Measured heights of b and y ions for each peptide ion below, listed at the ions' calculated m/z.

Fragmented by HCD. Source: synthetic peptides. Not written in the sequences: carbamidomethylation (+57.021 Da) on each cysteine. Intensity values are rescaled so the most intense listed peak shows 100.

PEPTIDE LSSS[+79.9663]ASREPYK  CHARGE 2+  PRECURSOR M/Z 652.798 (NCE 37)
(147.113, 100)[y1] (201.123, 83)[b2] (310.176, 38)[y2] (407.229, 86)[y3] (425.725, 12)[y7++] (449.687, 11)[b8++]
(536.271, 6)[y4] (596.256, 9)[y10++] (692.373, 22)[y5] (769.324, 8)[b7] (779.405, 77)[y6] (850.442, 80)[y7]
(898.367, 19)[b8] (1017.440, 8)[y8]

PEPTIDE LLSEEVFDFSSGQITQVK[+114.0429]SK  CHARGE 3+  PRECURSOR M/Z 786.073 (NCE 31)
(147.113, 6)[y1] (227.175, 47)[b2] (234.145, 25)[y2] (314.207, 8)[b3] (402.732, 3)[y6++] (443.250, 3)[b4]
(459.274, 2)[y7++] (476.283, 60)[y3] (572.293, 9)[b5] (575.351, 38)[y4] (595.330, 3)[y10++] (638.846, 3)[y11++]
(671.361, 9)[b6] (703.410, 29)[y5] (712.381, 6)[y12++] (769.894, 3)[y13++] (804.457, 100)[y6] (818.429, 4)[b7]
(843.428, 11)[y14++] (892.963, 5)[y15++] (917.541, 41)[y7] (933.456, 14)[b8] (957.484, 8)[y16++] (1045.600, 9)[y8]
(1065.521, 5)[y18++] (1080.525, 3)[b9] (1102.621, 25)[y9] (1189.654, 25)[y10] (1276.686, 25)[y11] (1423.754, 12)[y12]
(1538.781, 10)[y13] (1685.849, 5)[y14]

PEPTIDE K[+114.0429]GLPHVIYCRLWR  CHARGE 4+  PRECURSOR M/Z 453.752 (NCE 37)
(175.119, 24)[y1] (207.129, 9)[b3++] (361.198, 5)[y2] (413.251, 3)[b3] (434.901, 25)[y9+++] (467.252, 29)[y10+++]
(474.282, 6)[y3] (477.242, 22)[y6++] (523.954, 3)[y12+++] (533.784, 77)[y7++] (583.319, 100)[y8++] (647.362, 4)[b5]
(651.848, 43)[y9++] (700.374, 72)[y10++] (756.916, 4)[y11++] (785.427, 17)[y12++] (790.414, 2)[y5] (953.477, 2)[y6]

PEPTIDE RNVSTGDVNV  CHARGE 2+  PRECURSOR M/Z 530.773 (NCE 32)
(118.086, 5)[y1] (232.129, 15)[y2] (370.220, 6)[b3] (457.252, 7)[b4] (558.299, 5)[b5] (615.321, 6)[b6]
(730.348, 100)[b7] (829.416, 30)[b8] (943.459, 15)[b9]

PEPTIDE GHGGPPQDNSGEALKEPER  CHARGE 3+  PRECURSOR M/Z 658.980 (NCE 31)
(175.119, 16)[y1] (195.088, 100)[b2] (252.109, 25)[b3] (304.162, 1)[y2] (309.131, 23)[b4] (316.151, 2)[b7++]
(329.680, 6)[y5++] (373.664, 2)[b8++] (386.222, 4)[y6++] (401.214, 51)[y3] (406.183, 11)[b5] (421.740, 11)[y7++]
(474.202, 4)[b10++] (486.261, 2)[y8++] (502.713, 3)[b11++] (503.236, 3)[b6] (514.772, 7)[y9++] (530.257, 40)[y4]
(558.288, 9)[y10++] (567.234, 4)[b12++] (602.753, 4)[b13++] (615.310, 10)[y11++] (631.295, 7)[b7] (658.352, 41)[y5]
(672.823, 5)[y12++] (736.852, 2)[y13++] (746.322, 9)[b8] (771.436, 21)[y6] (785.379, 19)[y14++] (787.863, 4)[b16++]
(833.905, 73)[y15++] (842.473, 21)[y7] (860.365, 4)[b9] (862.416, 19)[y16++] (890.927, 65)[y17++] (947.397, 3)[b10]
(971.516, 6)[y8] (1004.418, 2)[b11] (1028.537, 14)[y9] (1115.569, 8)[y10] (1133.461, 4)[b12] (1204.498, 4)[b13]
(1229.612, 7)[y11] (1317.582, 4)[b14] (1344.639, 6)[y12] (1472.698, 2)[y13] (1569.750, 8)[y14]

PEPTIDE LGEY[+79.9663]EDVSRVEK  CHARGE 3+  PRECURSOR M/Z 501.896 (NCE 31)
(147.113, 10)[y1] (171.113, 7)[b2] (276.155, 5)[y2] (300.155, 2)[b3] (309.682, 1)[y5++] (359.216, 8)[y6++]
(375.224, 3)[y3] (416.730, 2)[y7++] (481.251, 2)[y8++] (531.325, 3)[y4] (543.185, 3)[b4] (565.232, 3)[b9++]
(602.766, 19)[y9++] (614.766, 2)[b10++] (618.357, 16)[y5] (667.287, 11)[y10++] (672.228, 2)[b5] (679.287, 2)[b11++]
(695.798, 100)[y11++] (717.425, 8)[y6] (787.255, 5)[b6] (832.452, 9)[y7] (961.495, 6)[y8] (1204.525, 4)[y9]

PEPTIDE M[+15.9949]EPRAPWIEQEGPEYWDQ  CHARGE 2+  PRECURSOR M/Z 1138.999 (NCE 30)
(147.076, 48)[y1] (262.103, 86)[y2] (277.085, 17)[b2] (448.183, 83)[y3] (530.239, 36)[b4] (563.771, 8)[b9++]
(601.276, 56)[b5] (611.246, 37)[y4] (627.800, 9)[b10++] (698.329, 8)[b6] (720.832, 24)[b12++] (769.359, 8)[b13++]
(833.880, 32)[b14++] (837.341, 48)[y6] (884.408, 45)[b7] (894.363, 45)[y7] (915.412, 19)[b15++] (997.492, 100)[b8]
(1000.961, 11)[y16++] (1008.451, 10)[b16++] (1023.405, 10)[y8] (1126.535, 81)[b9] (1254.594, 52)[b10] (1383.636, 91)[b11]
(1440.658, 65)[b12] (1666.753, 32)[b14] (1829.816, 11)[b15]